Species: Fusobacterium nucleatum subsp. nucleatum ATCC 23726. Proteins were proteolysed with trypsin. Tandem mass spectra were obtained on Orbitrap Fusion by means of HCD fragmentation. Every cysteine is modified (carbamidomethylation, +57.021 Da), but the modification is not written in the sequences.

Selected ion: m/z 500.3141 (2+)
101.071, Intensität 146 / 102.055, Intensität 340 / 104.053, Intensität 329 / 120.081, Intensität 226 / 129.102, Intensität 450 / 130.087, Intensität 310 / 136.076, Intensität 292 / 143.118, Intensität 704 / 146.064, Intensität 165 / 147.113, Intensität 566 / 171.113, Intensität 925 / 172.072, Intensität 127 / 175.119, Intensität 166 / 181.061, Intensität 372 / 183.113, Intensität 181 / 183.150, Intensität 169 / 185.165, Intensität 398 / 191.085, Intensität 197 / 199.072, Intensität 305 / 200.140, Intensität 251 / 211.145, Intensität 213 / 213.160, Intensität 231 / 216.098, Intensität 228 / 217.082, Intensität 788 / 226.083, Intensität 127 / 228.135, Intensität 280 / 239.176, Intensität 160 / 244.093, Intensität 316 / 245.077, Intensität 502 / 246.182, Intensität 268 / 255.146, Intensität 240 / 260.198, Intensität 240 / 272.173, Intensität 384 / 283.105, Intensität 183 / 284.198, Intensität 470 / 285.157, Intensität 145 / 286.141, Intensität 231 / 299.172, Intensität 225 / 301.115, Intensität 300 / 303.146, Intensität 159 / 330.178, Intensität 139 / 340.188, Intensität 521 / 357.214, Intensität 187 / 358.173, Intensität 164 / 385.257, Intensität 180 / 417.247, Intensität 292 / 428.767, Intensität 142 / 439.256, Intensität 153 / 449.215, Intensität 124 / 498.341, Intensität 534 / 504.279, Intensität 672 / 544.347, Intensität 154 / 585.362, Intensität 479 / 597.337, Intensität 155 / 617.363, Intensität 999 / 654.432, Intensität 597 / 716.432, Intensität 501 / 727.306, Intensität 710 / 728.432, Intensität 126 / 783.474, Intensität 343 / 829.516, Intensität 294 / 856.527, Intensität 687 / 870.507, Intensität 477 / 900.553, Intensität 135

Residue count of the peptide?
Peptide length = 11 residues.

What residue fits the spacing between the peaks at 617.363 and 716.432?
Gap 99.069: valine (V), residue mass 99.068.

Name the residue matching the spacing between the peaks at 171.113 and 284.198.
The step is 113.085; leucine or isoleucine (L/I) has residue mass 113.084 and matches it.

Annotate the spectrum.
147.11 y1 +K, 246.18 y2 +V, 417.25 y5 +GGG, 504.28 y6 +S, 617.36 y7 +L, 716.43 y8 +V, 829.52 y9 +L, 900.55 y10 +A, 171.11 b2 +VA, 284.20 b3 +L, 129.10 y1-H2O, 130.09 y1-NH3, 143.12 a2, 172.07 internal-GGG, 357.21 internal-VLSG

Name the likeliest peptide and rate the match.
VALVLSGGGVK
Match confidence: 99%
Probably mixed in: MSEGVLIPR/2 at m/z 501.28, with 175.12 y1, 272.17 y2, 385.26 y3, 498.34 y4, 654.43 y6, 783.47 y7, 870.51 y8